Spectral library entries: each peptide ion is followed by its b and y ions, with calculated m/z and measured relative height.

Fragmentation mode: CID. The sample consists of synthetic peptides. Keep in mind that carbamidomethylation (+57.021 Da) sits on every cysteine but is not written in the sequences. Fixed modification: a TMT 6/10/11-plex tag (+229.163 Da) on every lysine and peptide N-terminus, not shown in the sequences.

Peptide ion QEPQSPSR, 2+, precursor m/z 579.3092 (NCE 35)
175.119 3 y1
358.229 19 b1
359.204 8 y3
400.698 3 y7++
446.236 8 y4
487.271 89 b2
671.347 100 y6
712.383 15 b4
799.415 27 b5
800.390 20 y7
983.500 8 b7

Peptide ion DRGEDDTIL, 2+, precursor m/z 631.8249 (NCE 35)
344.185 5 b4++
345.197 11 b1
346.234 3 y3
401.698 50 b5++
459.730 100 y8++
461.261 1 y4
501.298 17 b2
509.736 40 b7++
558.320 5 b3
566.278 56 b8++
576.288 6 y5
687.362 1 b4
802.389 2 b5
917.416 2 b6
918.453 7 y8
1018.464 6 b7
1131.548 2 b8

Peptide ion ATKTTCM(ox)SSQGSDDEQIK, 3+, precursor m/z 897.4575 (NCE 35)
376.276 13 y1
489.360 9 y2
617.418 9 y3
721.873 9 b9++
746.461 22 y4
785.902 9 b10++
814.413 9 b11++
857.929 9 b12++
860.561 9 b4
861.488 26 y5
865.382 100 y13++
915.442 13 b13++
915.906 4 y14++
972.956 17 b14++
976.515 4 y6
1037.477 9 b15++
1101.506 9 b16++
1120.568 17 y8
1121.639 4 b6
1158.048 9 b17++
1268.674 13 b7

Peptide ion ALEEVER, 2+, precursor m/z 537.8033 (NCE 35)
175.119 36 y1
301.207 21 b1
304.162 3 y2
387.703 2 y6++
403.230 66 y3
414.291 22 b2
532.273 23 y4
543.334 34 b3
661.315 11 y5
672.377 100 b4
771.445 57 b5
774.399 22 y6
900.488 89 b6